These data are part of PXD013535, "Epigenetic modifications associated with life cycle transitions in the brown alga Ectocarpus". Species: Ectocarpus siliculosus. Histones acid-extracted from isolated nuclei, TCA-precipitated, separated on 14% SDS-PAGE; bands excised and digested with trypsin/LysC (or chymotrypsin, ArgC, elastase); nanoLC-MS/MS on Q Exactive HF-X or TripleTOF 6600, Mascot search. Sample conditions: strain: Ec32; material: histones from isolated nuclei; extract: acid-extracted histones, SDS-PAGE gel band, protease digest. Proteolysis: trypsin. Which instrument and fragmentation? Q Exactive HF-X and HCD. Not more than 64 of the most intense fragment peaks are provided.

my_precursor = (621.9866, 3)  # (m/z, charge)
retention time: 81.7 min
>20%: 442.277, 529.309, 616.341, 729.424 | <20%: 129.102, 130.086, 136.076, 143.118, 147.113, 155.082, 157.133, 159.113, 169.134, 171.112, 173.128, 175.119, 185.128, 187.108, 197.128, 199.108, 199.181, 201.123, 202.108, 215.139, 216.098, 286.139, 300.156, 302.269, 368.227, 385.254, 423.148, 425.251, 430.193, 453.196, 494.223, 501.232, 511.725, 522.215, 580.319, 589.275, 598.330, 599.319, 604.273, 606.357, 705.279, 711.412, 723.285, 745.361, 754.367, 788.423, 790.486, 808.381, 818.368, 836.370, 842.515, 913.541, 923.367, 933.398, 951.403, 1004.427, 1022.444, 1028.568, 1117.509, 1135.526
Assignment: VSDGYGSGIDALLSSGPIR
Assignment confidence: almost certain
PTMs: none
Elemental formula: C80H130N22O29
Error: +0.3 ppm
Matched intensity: 83%
Bonds covered: 12 of 18
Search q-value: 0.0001
From protein: NAD(P)-binding domain-containing protein (Esi_0008_0138, D7G711)
Taxon: Ectocarpus siliculosus
Order not fixed by the main ion series: V1-S2, D3-Y5, G6-G8, P17-I18
Fragment matches: 136.08 is imm(Y) | 143.12 is int GI-CO | 155.08 is int GP | 157.13 is int AL-CO | 159.11 is a2 | 171.11 is int GI | 173.13 is int LS-CO | 175.12 is y1 | 185.13 is int AL | 187.11 is b2 | 201.12 is int LS | 286.14 is int GID | 300.16 is y6-NH3++ | 368.23 is y3-NH3 | 385.25 is y3 | 423.15 is int SDGY | 425.25 is y4-NH3 | 442.28 is y4 | 494.22 is a5 | 522.22 is b5 | 529.31 is y5 | 598.33 is y6-H2O | 599.32 is y6-NH3 | 616.34 is y6 | 705.28 is b8-H2O | 711.41 is y7-H2O | 723.29 is b8 | 729.42 is y7 | 808.38 is a9 | 818.37 is b9-H2O | 836.37 is b9 | 842.52 is y8 | 913.54 is y9 | 933.40 is b10-H2O | 951.40 is b10 | 1004.43 is b11-H2O | 1022.44 is b11 | 1028.57 is y10 | 1117.51 is b12-H2O | 1135.53 is b12